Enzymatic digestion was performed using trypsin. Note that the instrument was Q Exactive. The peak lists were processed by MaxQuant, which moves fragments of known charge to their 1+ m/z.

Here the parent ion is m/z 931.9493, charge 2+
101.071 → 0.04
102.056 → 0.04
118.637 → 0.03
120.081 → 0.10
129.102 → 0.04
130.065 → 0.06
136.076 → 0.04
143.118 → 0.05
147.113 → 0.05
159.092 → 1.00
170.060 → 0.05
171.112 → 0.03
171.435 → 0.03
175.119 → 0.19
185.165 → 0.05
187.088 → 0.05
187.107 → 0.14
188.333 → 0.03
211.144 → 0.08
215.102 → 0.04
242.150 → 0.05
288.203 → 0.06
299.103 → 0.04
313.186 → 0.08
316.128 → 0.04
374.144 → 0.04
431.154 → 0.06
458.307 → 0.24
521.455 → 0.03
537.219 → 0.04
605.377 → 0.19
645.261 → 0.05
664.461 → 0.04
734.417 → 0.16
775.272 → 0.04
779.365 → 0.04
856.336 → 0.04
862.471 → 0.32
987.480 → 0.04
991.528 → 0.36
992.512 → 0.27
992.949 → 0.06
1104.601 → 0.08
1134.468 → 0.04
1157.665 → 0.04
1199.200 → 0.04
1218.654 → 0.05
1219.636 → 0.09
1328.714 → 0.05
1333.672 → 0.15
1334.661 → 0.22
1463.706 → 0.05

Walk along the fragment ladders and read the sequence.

In neutral form, the 2+ precursor at m/z 931.9493 has a mass of 1861.884 Da.

y series, read from the C-terminus, starting from water plus a proton (19.018):
y1 175.119: +156.101 = R
y2 288.203: +113.084 = L/I
y4 458.307: +170.104 = tentatively A + V, or G + L/I, order unknown
y5 605.377: +147.070 = F
y6 734.417: +129.040 = E
y7 862.471: +128.054 = Q
y8 991.528: +129.057 = E
y9 1104.601: +113.073 = L/I
y10 1218.654: +114.053 = N
y11 1333.672: +115.018 = D
What is left from the last y ion to MH+: 529.22 = a gap that this step does not resolve

Here is the b series, read from the N-terminus and starting from a proton (1.007):
b2 215.102: +214.095 = tentatively D + V, order unknown
b? 645.261: +430.159 = a gap that this step does not resolve

The complement of y 1333.672 lies 315.12 from b 215.102: tentatively E + W, order unknown

Together the steps give <gap 214.095><gap 315.12>DNLEQEF<gap 170.104>LR, with each open stretch written as its mass. I and L are not distinguished.

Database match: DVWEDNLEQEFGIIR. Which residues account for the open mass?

214.095 = DV (calculated 214.095)
315.12 = WE (calculated 315.122)
170.104 = GI (calculated 170.106)
Whole peptide: calculated 1861.885 Da, measured 1861.884.

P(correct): 99%
Annotated peaks: Q immonium at 101.071, E immonium at 102.056, F immonium at 120.081, GI-CO internal at 143.118, W immonium at 159.092, GI internal at 171.112, y1 at 175.119, a2 at 187.107, b2 at 215.102, y2 at 288.203, WE internal at 316.128, WED internal at 431.154, y4 at 458.307, y5 at 605.377, b5 at 645.261, y6 at 734.417, y7 at 862.471, y8 at 991.528, y9 at 1104.601, y10 at 1218.654, y11 at 1333.672